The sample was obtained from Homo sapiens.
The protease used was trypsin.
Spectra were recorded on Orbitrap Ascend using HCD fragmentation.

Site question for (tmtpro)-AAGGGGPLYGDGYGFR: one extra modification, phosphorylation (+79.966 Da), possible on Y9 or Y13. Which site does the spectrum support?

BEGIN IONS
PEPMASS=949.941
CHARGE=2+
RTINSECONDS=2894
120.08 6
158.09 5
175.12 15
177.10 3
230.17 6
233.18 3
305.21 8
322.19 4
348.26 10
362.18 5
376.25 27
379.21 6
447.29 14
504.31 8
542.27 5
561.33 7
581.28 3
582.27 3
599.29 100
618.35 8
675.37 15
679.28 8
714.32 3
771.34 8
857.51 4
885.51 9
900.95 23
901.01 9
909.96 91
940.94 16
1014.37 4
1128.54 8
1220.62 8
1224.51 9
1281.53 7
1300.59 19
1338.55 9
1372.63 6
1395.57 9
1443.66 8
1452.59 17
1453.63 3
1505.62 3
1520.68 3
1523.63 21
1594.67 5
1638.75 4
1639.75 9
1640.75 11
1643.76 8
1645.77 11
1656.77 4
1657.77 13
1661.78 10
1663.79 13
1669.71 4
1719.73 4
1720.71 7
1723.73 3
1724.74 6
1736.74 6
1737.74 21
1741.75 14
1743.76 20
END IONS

(tmtpro)-AAGGGGPLY(ph)GDGYGFR, modified at Y9. Take y5 at 599.29, y7 at 771.34 and b11 at 1300.59: this evidence fits Y9 and not Y13.

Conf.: firm
Peak identities:
* 120.08 = immonium F
* 158.09 = y1-17
* 175.12 = y1
* 305.21 = tag ion
* 322.19 = y2
* 348.26 = a1
* 362.18 = y3-17
* 376.25 = b1
* 379.21 = y3
* 447.29 = b2
* 504.31 = b3
* 542.27 = y4
* 561.33 = b4
* 582.27 = y5-17
* 599.29 = y5
* 618.35 = b5
* 675.37 = b6
* 714.32 = y6
* 771.34 = y7
* 857.51 = a8
* 885.51 = b8
* 900.95 = precursor-98^2
* 940.94 = precursor-18^2
* 1014.37 = y8
* 1128.54 = b9
* 1224.51 = y10
* 1281.53 = y11
* 1300.59 = b11
* 1338.55 = y12
* 1395.57 = y13
* 1452.59 = y14
* 1505.62 = y15-18
* 1520.68 = b13
* 1523.63 = y15